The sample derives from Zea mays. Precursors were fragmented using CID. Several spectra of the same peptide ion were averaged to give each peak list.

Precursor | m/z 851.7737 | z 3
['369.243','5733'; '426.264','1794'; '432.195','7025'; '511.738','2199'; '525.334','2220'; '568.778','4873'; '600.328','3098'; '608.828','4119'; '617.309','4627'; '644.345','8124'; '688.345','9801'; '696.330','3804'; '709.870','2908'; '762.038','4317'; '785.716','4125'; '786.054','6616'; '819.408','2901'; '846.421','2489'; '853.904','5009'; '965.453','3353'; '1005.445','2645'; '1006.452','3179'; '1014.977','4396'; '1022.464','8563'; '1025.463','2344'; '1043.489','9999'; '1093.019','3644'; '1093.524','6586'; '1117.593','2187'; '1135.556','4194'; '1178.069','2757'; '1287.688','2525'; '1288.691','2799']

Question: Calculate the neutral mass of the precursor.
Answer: 2552.299 Da, i.e. (m/z − 1.00728) × 3.

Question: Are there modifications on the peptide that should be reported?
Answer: Yes, this peptide has carbamidomethylation on C24.

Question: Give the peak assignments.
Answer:
432.20: y3 +PC(+57.02)R
617.31: y5 +GK
688.35: y6 +A
965.45: y8 +NY
1022.46: y9 +G
511.74: y9++
1135.56: y10 +I
1014.98: y19++
1043.49: y20++ +G
1093.02: y21++ +V
762.04: y22+++ +V
1178.07: y23++ +A
785.72: y23+++
369.24: b4
525.33: b6 +VG
1117.59: b12
608.83: b13++ +V
1287.69: b14 +A
644.35: b14++
709.87: b15++ +M
1005.45: y9-NH3
1006.45: y19-NH3++
786.05: y23+++ isotope
1093.52: y21++ isotope
1288.69: b14 isotope

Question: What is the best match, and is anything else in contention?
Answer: VVAVVGPHADATVAMIGNYAGKPC(+57.02)R
Estimated probability: 99%